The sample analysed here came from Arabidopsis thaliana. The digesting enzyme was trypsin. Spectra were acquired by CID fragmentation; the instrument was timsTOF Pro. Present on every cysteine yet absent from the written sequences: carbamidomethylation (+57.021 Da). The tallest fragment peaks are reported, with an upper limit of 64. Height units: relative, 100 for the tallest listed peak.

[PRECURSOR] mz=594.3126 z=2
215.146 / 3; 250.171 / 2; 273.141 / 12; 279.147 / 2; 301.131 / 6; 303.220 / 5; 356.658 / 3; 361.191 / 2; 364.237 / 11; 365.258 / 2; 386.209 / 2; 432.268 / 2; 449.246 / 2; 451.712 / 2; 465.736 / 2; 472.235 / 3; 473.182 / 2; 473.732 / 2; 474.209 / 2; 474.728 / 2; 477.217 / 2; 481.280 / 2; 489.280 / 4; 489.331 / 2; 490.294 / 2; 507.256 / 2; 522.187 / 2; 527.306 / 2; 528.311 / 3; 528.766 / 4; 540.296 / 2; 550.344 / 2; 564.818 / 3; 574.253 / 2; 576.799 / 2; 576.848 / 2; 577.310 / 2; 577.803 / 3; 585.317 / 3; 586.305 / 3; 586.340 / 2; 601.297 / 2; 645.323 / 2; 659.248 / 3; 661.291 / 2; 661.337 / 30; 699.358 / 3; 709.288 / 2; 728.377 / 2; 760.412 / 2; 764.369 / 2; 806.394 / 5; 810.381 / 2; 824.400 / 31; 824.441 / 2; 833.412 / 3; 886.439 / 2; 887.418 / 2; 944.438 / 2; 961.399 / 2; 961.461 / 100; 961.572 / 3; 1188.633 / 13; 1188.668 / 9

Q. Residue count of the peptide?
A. A total of 10 residues.

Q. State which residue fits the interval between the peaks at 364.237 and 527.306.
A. The distance between the peaks is 163.069, which fits the residue mass of tyrosine (Y), 163.063.

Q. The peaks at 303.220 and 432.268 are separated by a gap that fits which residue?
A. Gap of 129.048 observed, consistent with residue mass 129.043 for glutamate (E).

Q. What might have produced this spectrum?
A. LIHYGDGEKR
Certainty: confident
Runners-up: none found

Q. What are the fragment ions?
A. 961.461 is y8 | 824.400 is y7 | 661.337 is y6 | 273.141 is HY-28 internal | 364.237 is b3 | 301.131 is HY internal | 806.394 is y7-18 | 303.220 is y2 | 528.766 is y9-18^2 | 489.280 is y4 | 586.305 is y5-18 | 585.317 is precursor-18^2 | 472.235 is y8-18^2 | 699.358 is b6 | 944.438 is y8-17 | 432.268 is y3 | 507.256 is b9^2 | 527.306 is b4 | 473.182 is HYGD internal

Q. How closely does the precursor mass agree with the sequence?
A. The calculated m/z equals 594.3120; accordingly, the error equals +1.0 ppm.

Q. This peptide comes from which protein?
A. Large ribosomal subunit protein uL2cz/uL2cy (rpl2-A, P56791), residues 91 to 100; the same sequence is also encoded elsewhere (other genes: 1).

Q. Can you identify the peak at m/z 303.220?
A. m/z 303.220 corresponds to y2, i.e. the last 2 residues (KR), charge 1+.

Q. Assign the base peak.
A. The ion y8 gives the peak at m/z 961.461; it corresponds to the last 8 residues (HYGDGEKR), charge 1+.